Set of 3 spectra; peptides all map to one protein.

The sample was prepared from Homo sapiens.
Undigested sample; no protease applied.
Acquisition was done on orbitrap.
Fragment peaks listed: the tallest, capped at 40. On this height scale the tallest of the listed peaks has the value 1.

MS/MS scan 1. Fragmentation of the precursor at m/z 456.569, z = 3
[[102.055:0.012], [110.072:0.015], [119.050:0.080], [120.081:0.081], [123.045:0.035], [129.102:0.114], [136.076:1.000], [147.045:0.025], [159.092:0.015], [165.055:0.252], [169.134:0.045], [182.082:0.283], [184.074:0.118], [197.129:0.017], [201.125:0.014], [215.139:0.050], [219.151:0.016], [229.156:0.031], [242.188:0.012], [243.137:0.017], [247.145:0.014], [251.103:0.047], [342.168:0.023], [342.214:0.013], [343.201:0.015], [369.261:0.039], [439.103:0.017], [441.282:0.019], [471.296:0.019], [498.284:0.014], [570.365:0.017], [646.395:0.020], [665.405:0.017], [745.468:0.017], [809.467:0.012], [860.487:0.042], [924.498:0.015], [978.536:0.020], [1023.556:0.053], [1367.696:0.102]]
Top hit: KLKEFVDYYY (confidence 99%)
Peak assignments: y1 (182.082), b2 (242.188), b5 (646.395), b6 (745.468), b7 (860.487), b8 (1023.556), parent (1367.696), internal-FV-28 (219.151), internal-FV (247.145), imm. E (102.055), imm. F (120.081), imm. Y (136.076)

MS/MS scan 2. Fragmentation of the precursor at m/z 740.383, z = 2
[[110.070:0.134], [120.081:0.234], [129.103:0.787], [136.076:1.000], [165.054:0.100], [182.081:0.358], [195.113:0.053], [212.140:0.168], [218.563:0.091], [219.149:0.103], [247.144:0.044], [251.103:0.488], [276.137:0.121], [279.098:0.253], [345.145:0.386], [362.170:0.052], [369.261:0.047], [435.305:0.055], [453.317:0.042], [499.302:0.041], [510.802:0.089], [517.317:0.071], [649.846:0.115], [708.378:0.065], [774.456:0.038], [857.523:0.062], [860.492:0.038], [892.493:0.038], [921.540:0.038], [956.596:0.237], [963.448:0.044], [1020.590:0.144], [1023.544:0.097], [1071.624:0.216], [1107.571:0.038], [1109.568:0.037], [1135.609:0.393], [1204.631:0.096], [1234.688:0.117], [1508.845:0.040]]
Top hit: KM(ox)KLKEFVDYY (confidence 99%)
Peak assignments: y1 (182.081), y2 (345.145), y7 (963.448), y9 (1204.631), b2 (276.137), b4 (517.317), b6 (774.456), b8 (1020.590), b8(2+) (510.802), b9 (1135.609), b10(2+) (649.846), b2-64 (212.140), b4-64 (453.317), b4-18 (499.302), b7-64 (857.523), b8-64 (956.596), b9-64 (1071.624), b10-64 (1234.688), internal-FV-28 (219.149), internal-FV (247.144), internal-DY-28 (251.103), internal-DY (279.098), internal-FVD (362.170), imm. F (120.081), imm. Y (136.076)

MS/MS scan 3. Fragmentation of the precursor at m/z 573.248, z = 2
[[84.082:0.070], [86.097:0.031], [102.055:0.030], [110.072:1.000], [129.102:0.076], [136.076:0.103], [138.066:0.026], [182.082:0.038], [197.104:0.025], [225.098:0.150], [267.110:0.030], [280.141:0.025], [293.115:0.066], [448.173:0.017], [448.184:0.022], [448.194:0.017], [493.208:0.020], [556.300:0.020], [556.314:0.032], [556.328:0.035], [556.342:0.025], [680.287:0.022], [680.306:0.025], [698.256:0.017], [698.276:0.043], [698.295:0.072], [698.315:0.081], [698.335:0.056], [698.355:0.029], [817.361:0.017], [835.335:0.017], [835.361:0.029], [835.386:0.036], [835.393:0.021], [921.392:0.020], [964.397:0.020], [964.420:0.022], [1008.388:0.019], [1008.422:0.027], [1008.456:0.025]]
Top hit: HSSSLADHEY (confidence 99%)
Peak assignments: y1 (182.082), y3 (448.184), y8 (921.392), y9 (1008.422), b2 (225.098), b7 (698.315), b8 (835.361), b9 (964.420), y2-18 (293.115), b7-18 (680.306), b8-18 (817.361), a2 (197.104), internal-HE (267.110), imm. L/I (86.097), imm. E (102.055), imm. H (110.072), imm. Y (136.076)

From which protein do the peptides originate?
Lysine-specific demethylase PHF2 (PHF2, O75151).

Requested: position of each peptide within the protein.
KMKLKEFVDYY (171-181), KLKEFVDYYY (173-182), HSSSLADHEY (1017-1026).

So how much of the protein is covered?
The peptides cover 22 of the 1096 residues, i.e. 2%.